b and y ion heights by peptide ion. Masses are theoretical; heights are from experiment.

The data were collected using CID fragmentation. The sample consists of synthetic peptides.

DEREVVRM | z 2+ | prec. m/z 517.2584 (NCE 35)
(459.745,999) <y7++> / (395.224,162) <y6++> / (442.733,38) <b7++> / (633.339,26) <y5> / (728.357,21) <b6> / (504.296,19) <y4> / (405.228,15) <y3> / (629.289,13) <b5> / (306.159,11) <y2> / (401.178,8) <b3>
(245.077,6) <b2> / (530.221,5) <b4> / (150.058,1) <y1> / (315.148,1) <b5++> / (884.458,1) <b7> / (317.173,1) <y5++> / (789.440,1) <y6>

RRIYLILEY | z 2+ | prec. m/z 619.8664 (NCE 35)
(529.329,999) <b8++> / (464.808,228) <b7++> / (408.266,146) <b6++> / (1057.652,134) <b8> / (589.357,129) <b4> / (928.609,79) <b7> / (295.182,73) <b4++> / (182.081,53) <y1> / (537.292,52) <y4> / (311.124,45) <y2>
(541.816,42) <y8++> / (926.523,41) <y7> / (351.724,40) <b5++> / (815.525,38) <b6> / (702.441,25) <b5> / (424.208,19) <y3> / (426.294,19) <b3> / (313.210,18) <b2> / (813.439,16) <y6> / (1082.625,13) <y8>
(650.376,6) <y5>

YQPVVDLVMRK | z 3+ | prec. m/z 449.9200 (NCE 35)
(528.815,999) <y9++> / (292.129,259) <b2> / (323.707,28) <y5++> / (147.113,22) <y1> / (434.254,11) <y3> / (646.407,10) <y5> / (592.845,9) <y10++> / (389.182,7) <b3> / (702.346,6) <b6> / (533.323,5) <y4>
(601.324,5) <b10++> / (480.289,4) <y8++> / (303.214,4) <y2> / (381.221,3) <y6++> / (267.165,2) <y4++> / (860.502,2) <y7> / (815.430,2) <b7> / (761.434,2) <y6> / (488.250,1) <b4> / (152.111,1) <y2++>
(959.571,1) <y8> / (914.498,1) <b8>

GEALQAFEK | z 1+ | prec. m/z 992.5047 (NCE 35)
(806.441,999) <y7> / (494.261,624) <y4> / (846.399,375) <b8> / (423.224,354) <y3> / (735.404,327) <y6> / (717.357,288) <b7> / (622.320,265) <y5> / (570.288,169) <b6> / (499.251,54) <b5> / (371.193,47) <b4>
(935.483,16) <y8> / (276.155,2) <y2>

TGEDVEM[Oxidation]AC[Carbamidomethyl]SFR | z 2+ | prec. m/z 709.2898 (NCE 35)
(916.365,999) <y7> / (787.323,361) <y6> / (640.287,345) <y5> / (569.250,332) <y4> / (409.219,295) <y3> / (502.214,209) <b5> / (1130.460,202) <y9> / (1015.434,198) <y8> / (403.146,152) <b4> / (1009.360,141) <b9>
(631.257,103) <b6> / (849.329,93) <b8> / (778.292,76) <b7> / (630.255,72) <y10++> / (322.187,64) <y2> / (288.119,63) <b3> / (1243.461,56) <b11> / (658.766,46) <y11++> / (1096.392,40) <b10> / (458.686,21) <y7++>
(1259.503,18) <y10> / (565.734,17) <y9++> / (508.220,12) <y8++> / (1316.525,2) <y11> / (394.165,2) <y6++>

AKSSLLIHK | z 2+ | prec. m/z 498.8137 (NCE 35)
(797.488,999) <y7> / (850.515,270) <b8> / (200.139,205) <b2> / (710.456,197) <y6> / (463.295,178) <y8++> / (713.456,146) <b7> / (487.287,104) <b5> / (510.340,81) <y4> / (600.372,80) <b6> / (397.256,80) <y3>
(425.761,77) <b8++> / (623.424,75) <y5> / (284.172,75) <y2> / (287.171,41) <b3> / (399.248,40) <y7++> / (374.203,33) <b4> / (147.113,31) <y1> / (244.147,12) <b5++> / (355.732,11) <y6++> / (357.231,10) <b7++>
(312.216,7) <y5++> / (925.583,2) <y8> / (187.605,1) <b4++>

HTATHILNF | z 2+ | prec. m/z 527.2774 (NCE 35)
(444.738,999) <b8++> / (774.426,337) <b7> / (661.342,239) <b6> / (280.129,223) <y2> / (387.716,201) <b7++> / (331.174,189) <b6++> / (548.258,143) <b5> / (643.356,139) <y5> / (393.213,130) <y3> / (166.086,108) <y1>
(888.469,87) <b8> / (815.441,85) <y7> / (239.114,66) <b2> / (274.632,61) <b5++> / (322.182,58) <y5++> / (916.489,58) <y8> / (506.297,55) <y4> / (411.199,18) <b4> / (744.404,15) <y6> / (408.224,10) <y7++>
(310.151,7) <b3> / (458.748,7) <y8++> / (372.706,2) <y6++> / (206.103,1) <b4++>

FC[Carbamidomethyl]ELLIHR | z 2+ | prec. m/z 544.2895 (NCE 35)
(780.473,999) <y6> / (425.262,579) <y3> / (538.346,444) <y4> / (651.430,443) <y5> / (470.755,360) <y7++> / (312.178,358) <y2> / (308.106,306) <b2> / (437.149,257) <b3> / (913.460,181) <b7> / (663.317,165) <b5>
(175.119,115) <y1> / (776.401,88) <b6> / (550.233,67) <b4> / (940.503,57) <y7> / (390.740,16) <y6++> / (457.234,7) <b7++> / (326.219,5) <y5++> / (269.677,3) <y4++>

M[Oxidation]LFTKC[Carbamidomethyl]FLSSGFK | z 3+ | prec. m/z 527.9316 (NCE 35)
(661.334,999) <y11++> / (509.243,281) <b4> / (587.800,239) <y10++> / (438.235,205) <y4> / (638.351,183) <y6> / (473.229,159) <y8++> / (261.127,130) <b2> / (718.341,115) <b12++> / (351.203,90) <y3> / (408.195,88) <b3>
(399.188,70) <b6++> / (717.876,69) <y12++> / (537.276,60) <y9++> / (944.437,50) <b7> / (785.419,48) <y7> / (797.368,45) <b6> / (319.679,44) <y6++> / (945.450,40) <y8> / (637.338,39) <b5> / (393.213,38) <y7++>
(263.137,37) <y5++> / (644.807,32) <b11++> / (616.296,31) <b10++> / (294.181,30) <y2> / (572.780,29) <b9++> / (1057.521,9) <b8> / (176.105,7) <y3++> / (319.173,5) <b5++> / (525.267,3) <y5> / (1144.553,1) <b9>
(1288.606,1) <b11> / (529.264,1) <b8++>

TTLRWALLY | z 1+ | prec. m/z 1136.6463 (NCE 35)
(955.572,999) <b8> / (842.488,403) <b7> / (472.288,229) <b4> / (729.404,118) <b6> / (934.551,107) <y7> / (821.467,92) <y6> / (658.367,86) <b5> / (1035.599,41) <y8> / (665.366,19) <y5> / (479.286,9) <y4>
(408.249,5) <y3>

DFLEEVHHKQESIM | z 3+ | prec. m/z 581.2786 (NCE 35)
(740.347,999) <b12++> / (740.367,999) <y12++> / (796.889,757) <b13++> / (683.825,708) <y11++> / (263.103,173) <b2> / (263.142,173) <y2> / (619.303,95) <y10++> / (554.782,69) <y9++> / (505.229,58) <b4> / (505.248,58) <y8++>
(376.187,40) <b3> / (696.831,22) <b11++> / (733.340,19) <b6> / (872.429,18) <y7> / (568.280,18) <b9++> / (735.371,16) <y6> / (607.276,15) <y5> / (634.272,15) <b5> / (504.233,13) <b8++> / (436.718,13) <y7++>
(479.217,13) <y4> / (632.309,11) <b10++> / (870.399,7) <b7> / (1009.488,5) <y8> / (368.189,5) <y6++> / (350.174,4) <y3> / (1007.458,3) <b8> / (1237.599,1) <y10> / (1108.557,1) <y9> / (1135.553,1) <b9>
(1263.612,1) <b10> / (1392.654,1) <b11>

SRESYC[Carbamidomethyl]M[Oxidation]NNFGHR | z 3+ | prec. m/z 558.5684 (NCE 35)
(369.199,999) <y3> / (516.268,996) <y4> / (526.213,839) <y8++> / (930.344,679) <b7> / (623.278,673) <b5> / (630.311,536) <y5> / (744.354,472) <y6> / (750.293,383) <b12++> / (783.309,377) <b6> / (653.253,370) <b10++>
(522.697,346) <b8++> / (446.198,263) <y7++> / (579.719,197) <b9++> / (312.143,194) <b5++> / (312.178,194) <y2> / (175.119,180) <y1> / (460.215,160) <b4> / (465.676,151) <b7++> / (891.389,150) <y7> / (392.158,144) <b6++>
(187.095,128) <b3++> / (715.782,102) <y11++> / (258.638,97) <y4++> / (373.183,96) <b3> / (244.140,96) <b2> / (607.745,79) <y9++> / (1044.387,77) <b8> / (372.680,76) <y6++> / (1158.430,55) <b9> / (315.659,52) <y5++>
(651.261,52) <y10++> / (681.764,47) <b11++> / (185.103,35) <y3++> / (793.833,20) <y12++> / (1051.420,14) <y8> / (1362.520,13) <b11> / (1305.499,12) <b10> / (230.611,11) <b4++>

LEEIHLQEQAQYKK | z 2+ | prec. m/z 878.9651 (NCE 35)
(1135.611,999) <y9> / (1272.670,905) <y10> / (1022.527,865) <y8> / (735.404,630) <b6> / (757.902,578) <y12++> / (693.380,534) <y11++> / (1319.659,531) <b11> / (622.320,516) <b5> / (637.367,493) <y5> / (1482.722,452) <b12>
(894.468,403) <y7> / (863.462,395) <b7> / (636.838,382) <y10++> / (992.505,377) <b8> / (1191.600,340) <b10> / (1120.563,291) <b9> / (765.425,290) <y6> / (372.177,207) <b3> / (438.271,162) <y3> / (805.912,155) <b13++>
(741.865,132) <b12++> / (566.330,128) <y4> / (822.423,104) <y13++> / (1610.817,88) <b13> / (1385.754,70) <y11> / (275.208,58) <y2> / (660.333,57) <b11++> / (485.261,54) <b4> / (568.309,46) <y9++> / (596.304,44) <b10++>
(1514.796,22) <y12> / (560.785,19) <b9++> / (432.235,6) <b7++>

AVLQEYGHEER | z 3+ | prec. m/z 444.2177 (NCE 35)
(580.770,999) <y9++> / (524.228,128) <y8++> / (171.113,95) <b2> / (460.199,38) <y7++> / (790.348,28) <y6> / (433.204,23) <y3> / (704.361,22) <b6> / (395.678,21) <y6++> / (630.304,20) <y10++> / (284.197,18) <b3>
(175.119,17) <y1> / (412.255,13) <b4> / (304.162,13) <y2> / (314.146,9) <y5++> / (578.767,8) <b10++> / (285.635,7) <y4++> / (541.298,5) <b5> / (514.246,4) <b9++> / (627.284,3) <y5> / (570.263,3) <y4>
(217.106,3) <y3++> / (919.390,2) <y7> / (761.383,1) <b7> / (152.584,1) <y2++> / (898.442,1) <b8>